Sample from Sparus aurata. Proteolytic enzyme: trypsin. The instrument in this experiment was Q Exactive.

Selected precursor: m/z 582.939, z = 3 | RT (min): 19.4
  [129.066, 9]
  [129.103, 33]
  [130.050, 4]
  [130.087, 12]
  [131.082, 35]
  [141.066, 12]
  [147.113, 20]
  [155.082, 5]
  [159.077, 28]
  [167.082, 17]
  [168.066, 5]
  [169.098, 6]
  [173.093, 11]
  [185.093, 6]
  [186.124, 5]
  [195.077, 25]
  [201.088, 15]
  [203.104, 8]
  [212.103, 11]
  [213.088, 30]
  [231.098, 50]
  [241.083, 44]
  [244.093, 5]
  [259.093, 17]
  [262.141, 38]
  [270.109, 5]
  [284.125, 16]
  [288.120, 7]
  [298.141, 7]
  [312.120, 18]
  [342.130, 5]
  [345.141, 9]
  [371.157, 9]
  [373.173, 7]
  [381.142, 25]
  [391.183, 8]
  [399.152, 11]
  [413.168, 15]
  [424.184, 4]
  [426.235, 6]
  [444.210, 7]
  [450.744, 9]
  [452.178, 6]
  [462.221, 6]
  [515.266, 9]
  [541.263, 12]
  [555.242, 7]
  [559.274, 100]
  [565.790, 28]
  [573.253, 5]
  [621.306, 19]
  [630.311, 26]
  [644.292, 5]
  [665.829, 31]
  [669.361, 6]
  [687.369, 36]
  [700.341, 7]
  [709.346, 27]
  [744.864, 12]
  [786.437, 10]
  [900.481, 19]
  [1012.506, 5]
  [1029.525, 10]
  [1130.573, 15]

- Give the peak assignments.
  147.11 is y1 +K | 262.14 is y2 +D | 391.18 is y3 +E | 462.22 is y4 +A | 559.27 is y5 +P | 687.37 is y6 +K | 786.44 is y7 +V | 900.48 is y8 +N | 450.74 is y8^2 | 1029.53 is y9 +E | 515.27 is y9^2 | 1130.57 is y10 +T | 565.79 is y10^2 | 630.31 is y11^2 +E | 665.83 is y12^2 +A | 709.35 is y13^2 +S | 744.86 is y14^2 +A | 259.09 is b2 +EE | 129.10 is y1-H2O | 130.09 is y1-NH3 | 373.17 is y3-H2O | 444.21 is y4-H2O | 541.26 is y5-H2O | 669.36 is y6-H2O | 1012.51 is y9-NH3 | 621.31 is y11-H2O^2 | 700.34 is y13-H2O^2 | 241.08 is b2-H2O | 312.12 is b3-H2O | 399.15 is b4-H2O | 231.10 is a2 | 131.08 is internal AS-CO | 141.07 is internal AS-H2O | 159.08 is internal AS | 169.10 is internal PA | 173.09 is internal EA-CO | 201.09 is internal EA | 244.09 is internal EN | 270.11 is internal EAS-H2O | 288.12 is internal EAS | 298.14 is internal PAE | 345.14 is internal TEN | 413.17 is internal PAED | 426.24 is internal KPAE

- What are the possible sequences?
  EEASAETENVKPAEDK (99%)